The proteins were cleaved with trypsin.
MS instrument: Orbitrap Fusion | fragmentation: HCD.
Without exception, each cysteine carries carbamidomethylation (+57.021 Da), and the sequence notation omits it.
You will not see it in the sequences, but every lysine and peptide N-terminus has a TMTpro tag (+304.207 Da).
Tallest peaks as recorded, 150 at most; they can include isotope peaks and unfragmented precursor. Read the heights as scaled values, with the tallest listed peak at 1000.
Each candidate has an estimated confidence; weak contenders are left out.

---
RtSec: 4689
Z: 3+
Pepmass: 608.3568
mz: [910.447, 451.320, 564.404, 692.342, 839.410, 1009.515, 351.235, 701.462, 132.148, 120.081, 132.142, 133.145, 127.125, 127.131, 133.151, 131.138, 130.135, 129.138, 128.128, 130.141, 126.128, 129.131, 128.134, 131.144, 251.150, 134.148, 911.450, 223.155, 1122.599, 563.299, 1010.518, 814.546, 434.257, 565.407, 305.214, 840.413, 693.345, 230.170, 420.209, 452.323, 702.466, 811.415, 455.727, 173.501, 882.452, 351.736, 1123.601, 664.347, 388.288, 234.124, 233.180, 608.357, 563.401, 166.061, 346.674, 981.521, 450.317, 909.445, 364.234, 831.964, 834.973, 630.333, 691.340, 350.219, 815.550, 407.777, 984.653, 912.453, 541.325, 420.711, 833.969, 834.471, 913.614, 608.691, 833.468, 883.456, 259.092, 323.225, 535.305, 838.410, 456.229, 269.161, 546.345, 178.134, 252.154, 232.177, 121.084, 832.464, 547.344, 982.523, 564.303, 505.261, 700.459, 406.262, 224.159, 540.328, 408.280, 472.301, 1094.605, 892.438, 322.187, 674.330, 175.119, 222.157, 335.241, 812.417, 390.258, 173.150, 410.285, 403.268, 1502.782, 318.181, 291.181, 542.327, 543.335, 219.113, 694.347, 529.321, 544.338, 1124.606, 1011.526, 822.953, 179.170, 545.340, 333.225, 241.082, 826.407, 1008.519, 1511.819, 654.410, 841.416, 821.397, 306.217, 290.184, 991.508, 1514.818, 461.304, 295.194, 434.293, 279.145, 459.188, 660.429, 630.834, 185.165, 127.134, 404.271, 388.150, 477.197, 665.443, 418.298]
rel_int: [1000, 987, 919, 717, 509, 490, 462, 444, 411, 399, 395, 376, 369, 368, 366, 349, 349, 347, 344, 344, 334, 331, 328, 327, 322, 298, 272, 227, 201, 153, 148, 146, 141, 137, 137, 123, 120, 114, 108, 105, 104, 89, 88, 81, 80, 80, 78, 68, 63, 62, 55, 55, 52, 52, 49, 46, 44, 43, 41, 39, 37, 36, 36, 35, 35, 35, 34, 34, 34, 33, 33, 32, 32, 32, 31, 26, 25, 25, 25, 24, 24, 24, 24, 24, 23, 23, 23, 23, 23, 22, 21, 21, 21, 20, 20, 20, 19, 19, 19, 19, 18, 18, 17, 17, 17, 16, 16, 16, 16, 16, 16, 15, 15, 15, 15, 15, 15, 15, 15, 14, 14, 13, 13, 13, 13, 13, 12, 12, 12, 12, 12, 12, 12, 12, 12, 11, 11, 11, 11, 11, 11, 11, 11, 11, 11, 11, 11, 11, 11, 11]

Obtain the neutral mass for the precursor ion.
Subtract 1.00728 from the m/z and multiply the result by 3: 1822.049 Da.

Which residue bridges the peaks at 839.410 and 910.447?
That is a gap of 71.037, so it matches alanine (A) (residue mass 71.037).

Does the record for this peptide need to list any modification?
No, nothing to report.

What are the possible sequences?
EEEFAVLHLK (prob. 99%)

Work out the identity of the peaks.
120.081 immonium F
121.084 immonium F isotope
126.128 reporter
127.125 reporter
127.131 reporter
127.134 reporter
128.128 reporter
128.134 reporter
129.131 reporter
129.138 reporter
130.135 reporter
130.141 reporter
131.138 reporter
131.144 reporter
132.142 reporter
132.148 reporter
133.145 reporter
133.151 reporter
134.148 reporter
219.113 internal-FA
223.155 internal-LH-CO
224.159 internal-LH-CO isotope
241.082 internal-EE-H2O
251.150 internal-LH
252.154 internal-LH isotope
259.092 internal-EE
305.214 tag ion
306.217 tag ion isotope
318.181 internal-FAV
350.219 internal-VLH
351.235 y3++
351.736 y3++ isotope
364.234 internal-LHL
406.262 a1
407.777 y4++
408.280 y4++ isotope
434.257 b1
434.293 y1-NH3
451.320 y1
452.323 y1 isotope
477.197 internal-EEFA
535.305 a2
563.299 b2
564.303 b2 isotope
564.404 y2
565.407 y2 isotope
608.357 p+++
608.691 p+++ isotope
630.333 b8++
630.834 b8++ isotope
664.347 a3
674.330 b3-H2O
692.342 b3
693.345 b3 isotope
694.347 b3 2nd isotope
701.462 y3
702.466 y3 isotope
811.415 a4
812.417 a4 isotope
814.546 y4
815.550 y4 isotope
821.397 b4-H2O
839.410 b4
840.413 b4 isotope
841.416 b4 2nd isotope
882.452 a5
883.456 a5 isotope
892.438 b5-H2O
910.447 b5
911.450 b5 isotope
912.453 b5 2nd isotope
913.614 y5
981.521 a6
982.523 a6 isotope
984.653 y6
991.508 b6-H2O
1009.515 b6
1010.518 b6 isotope
1011.526 b6 2nd isotope
1094.605 a7
1122.599 b7
1123.601 b7 isotope
1124.606 b7 2nd isotope